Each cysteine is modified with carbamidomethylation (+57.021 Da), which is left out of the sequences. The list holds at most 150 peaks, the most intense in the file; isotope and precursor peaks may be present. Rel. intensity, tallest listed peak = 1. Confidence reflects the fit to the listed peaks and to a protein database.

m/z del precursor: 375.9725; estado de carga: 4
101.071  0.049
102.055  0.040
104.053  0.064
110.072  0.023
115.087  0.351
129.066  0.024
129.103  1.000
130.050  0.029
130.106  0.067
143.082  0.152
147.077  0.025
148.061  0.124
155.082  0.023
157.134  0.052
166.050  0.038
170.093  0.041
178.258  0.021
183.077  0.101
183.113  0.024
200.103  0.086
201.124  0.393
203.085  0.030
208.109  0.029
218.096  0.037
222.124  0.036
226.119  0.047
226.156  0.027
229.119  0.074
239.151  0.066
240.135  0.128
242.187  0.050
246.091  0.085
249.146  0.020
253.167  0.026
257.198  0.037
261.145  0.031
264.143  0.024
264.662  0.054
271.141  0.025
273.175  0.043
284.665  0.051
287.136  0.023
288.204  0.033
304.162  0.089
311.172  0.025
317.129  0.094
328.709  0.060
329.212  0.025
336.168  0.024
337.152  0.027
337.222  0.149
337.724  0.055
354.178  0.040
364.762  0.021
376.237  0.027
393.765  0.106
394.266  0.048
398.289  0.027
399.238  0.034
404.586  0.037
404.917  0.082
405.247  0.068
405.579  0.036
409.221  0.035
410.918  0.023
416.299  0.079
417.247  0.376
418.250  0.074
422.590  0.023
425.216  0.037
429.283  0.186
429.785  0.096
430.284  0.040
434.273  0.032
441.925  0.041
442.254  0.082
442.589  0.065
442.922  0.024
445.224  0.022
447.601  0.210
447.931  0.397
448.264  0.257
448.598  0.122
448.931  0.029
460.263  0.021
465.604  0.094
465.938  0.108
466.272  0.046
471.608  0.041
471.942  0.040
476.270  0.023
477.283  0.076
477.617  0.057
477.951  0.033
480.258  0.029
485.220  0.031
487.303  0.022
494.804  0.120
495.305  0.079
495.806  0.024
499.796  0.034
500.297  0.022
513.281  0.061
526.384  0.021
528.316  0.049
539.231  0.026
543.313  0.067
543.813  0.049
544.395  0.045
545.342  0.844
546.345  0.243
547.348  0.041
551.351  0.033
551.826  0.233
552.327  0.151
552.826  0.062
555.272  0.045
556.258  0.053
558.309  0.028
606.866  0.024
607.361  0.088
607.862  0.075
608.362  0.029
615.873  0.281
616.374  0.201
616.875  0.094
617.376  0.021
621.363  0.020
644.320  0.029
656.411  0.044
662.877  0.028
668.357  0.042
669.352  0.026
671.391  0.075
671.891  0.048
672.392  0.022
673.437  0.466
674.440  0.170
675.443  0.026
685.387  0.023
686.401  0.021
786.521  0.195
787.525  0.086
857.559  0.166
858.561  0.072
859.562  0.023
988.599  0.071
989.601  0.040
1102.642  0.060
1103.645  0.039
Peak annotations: y1 +E (148.061), y2 +R (304.162), y3 +I (417.247), y4 +K (545.342), y4²⁺ (273.175), y5 +K (673.437), y5²⁺ (337.222), y6 +L (786.521), y6²⁺ (393.765), y7 +A (857.559), y7²⁺ (429.283), y8 +M (988.599), y8²⁺ (494.804), y9 +N (1102.642), y9²⁺ (551.826), y10²⁺ +K (615.873), y10³⁺ (410.918), y12³⁺ +AQ (477.283), b2 +AA (143.082), b3 +Q (271.141), b4 +K (399.238), b5 +N (513.281), b6 +M (644.320), y1-H2O (130.050), y2-NH3 (287.136), y4-NH3 (528.316), y4-NH3²⁺ (264.662), y5-NH3 (656.411), y5-NH3²⁺ (328.709), y9-NH3²⁺ (543.313), y10-H2O²⁺ (606.866), y10-NH3²⁺ (607.361), y11-NH3²⁺ (671.391), a2 (115.087), int. AQ (200.103), int. MA (203.085), int. NM-CO (218.096), int. LK (242.187), int. NM (246.091), int. KK (257.198), int. NMA (317.129), int. KIR (398.289), int. KNMA (445.224), int. KKIR (526.384), Q immonium (101.071), E immonium (102.055), M immonium (104.053), y5-NH3²⁺ 13C (329.212), y5²⁺ 13C (337.724), y6²⁺ 13C (394.266), y3 13C (418.250), y7²⁺ 13C (429.785), y7²⁺ 13C2 (430.284), y12³⁺ 13C (477.617), y12³⁺ 13C2 (477.951), y8²⁺ 13C (495.305), y8²⁺ 13C2 (495.806), y9-NH3²⁺ 13C (543.813), y4 13C (546.345), y4 13C2 (547.348), y9²⁺ 13C (552.327), y9²⁺ 13C2 (552.826), y10-NH3²⁺ 13C (607.862), y10-NH3²⁺ 13C2 (608.362), y10²⁺ 13C (616.374), y10²⁺ 13C2 (616.875), y10²⁺ 13C3 (617.376), y11-NH3²⁺ 13C (671.891), y11-NH3²⁺ 13C2 (672.392), y5 13C (674.440), y5 13C2 (675.443), y6 13C (787.525), y7 13C (858.561), y7 13C2 (859.562), y8 13C (989.601), y9 13C (1103.645)
Putative peptide: AAQKNMALKKIRE
Est. probability: 0.99
Modified residues: none
Calculated monoisotopic mass: 1499.8606 Da
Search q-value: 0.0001
Protein: Myosin-9 (MYH9, P35579)
Organism: Homo sapiens
Neutral mass: 1499.861 Da
Residues the ladder does not order: none

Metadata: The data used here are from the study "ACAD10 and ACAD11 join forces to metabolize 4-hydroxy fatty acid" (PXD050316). The material is from Homo sapiens. Experimental condition: material: cell lysate affinity pull-down; extract: anti-HA pull-down. Digestion: Glu-C. Recorded with HCD fragmentation (instrument: Orbitrap Fusion Lumos).